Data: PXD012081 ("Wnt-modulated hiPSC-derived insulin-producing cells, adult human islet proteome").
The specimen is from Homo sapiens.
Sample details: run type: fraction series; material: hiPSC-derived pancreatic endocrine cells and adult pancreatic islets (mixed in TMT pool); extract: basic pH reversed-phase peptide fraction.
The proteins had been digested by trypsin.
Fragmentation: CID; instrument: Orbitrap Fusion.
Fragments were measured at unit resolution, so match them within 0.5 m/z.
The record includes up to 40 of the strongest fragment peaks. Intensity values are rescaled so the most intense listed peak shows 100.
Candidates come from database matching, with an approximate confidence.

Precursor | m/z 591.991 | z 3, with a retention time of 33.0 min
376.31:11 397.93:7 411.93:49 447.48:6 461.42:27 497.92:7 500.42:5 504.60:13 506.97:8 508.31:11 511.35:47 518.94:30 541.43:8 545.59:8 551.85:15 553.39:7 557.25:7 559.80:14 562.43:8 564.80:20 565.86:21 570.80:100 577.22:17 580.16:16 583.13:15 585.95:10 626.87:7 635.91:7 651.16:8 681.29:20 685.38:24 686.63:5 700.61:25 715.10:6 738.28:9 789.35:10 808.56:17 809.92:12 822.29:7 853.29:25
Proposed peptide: [+229.1629]-DVLQHVDSM[+15.9949]QK[+229.1629]
Est. probability: 0.99
PTMs: a TMT 6/10/11-plex tag on the N-terminus, oxidation on M9 and a TMT 6/10/11-plex tag on K11 | Formula: C70[13C]8H130N18[15N]2O24S | Calculated mass: 1772.9497 Da | Explained intensity: 37% | Cleavages seen: 8 of 10 | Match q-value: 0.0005 | Protein match: Monoglyceride lipase (MGLL, Q99685) | Location: 99-109 | Protein's organism: Homo sapiens | Residues the ladder does not order: D1-L3
Interpreted peaks: 376.31 -> y1 +K[+229.1629], 651.16 -> y3 +M[+15.9949]Q, 738.28 -> y4 +S, 853.29 -> y5 +D, 545.59 -> y7(2+) +HV, 557.25 -> b3 +[+229.1629]-DVL, 685.38 -> b4 +Q, 822.29 -> b5 +H, 411.93 -> b5(2+), 461.42 -> b6(2+) +V, 518.94 -> b7(2+) +D, 562.43 -> b8(2+) +S, 635.91 -> b9(2+) +M[+15.9949], 553.39 -> b8-H2O(2+), 626.87 -> b9-H2O(2+), 585.95 -> parent-H2O(3+)